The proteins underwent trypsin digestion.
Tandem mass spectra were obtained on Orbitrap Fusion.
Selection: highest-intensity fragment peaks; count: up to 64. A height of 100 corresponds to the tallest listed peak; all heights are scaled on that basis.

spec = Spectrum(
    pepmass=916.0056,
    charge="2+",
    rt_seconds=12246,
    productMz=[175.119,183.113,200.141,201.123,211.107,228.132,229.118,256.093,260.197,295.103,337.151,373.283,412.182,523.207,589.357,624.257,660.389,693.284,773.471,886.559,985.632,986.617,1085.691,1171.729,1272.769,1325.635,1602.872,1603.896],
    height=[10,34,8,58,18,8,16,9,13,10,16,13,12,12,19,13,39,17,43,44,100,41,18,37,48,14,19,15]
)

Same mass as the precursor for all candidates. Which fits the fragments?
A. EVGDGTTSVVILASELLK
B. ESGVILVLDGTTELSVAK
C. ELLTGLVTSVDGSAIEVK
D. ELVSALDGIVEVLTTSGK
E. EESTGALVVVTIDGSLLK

(A)
b and y ions matched to peaks: 11 for A, 0 for B, 0 for C, 0 for D and 2 for E.

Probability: 99%
Peak labels: 201.12: a2 | 211.11: b2-H2O | 229.12: b2 | 260.20: y2 | 373.28: y3 | 589.36: y5 | 660.39: y6 | 773.47: y7 | 886.56: y8 | 985.63: y9 | 1171.73: y11 | 1272.77: y12 | 1602.87: y16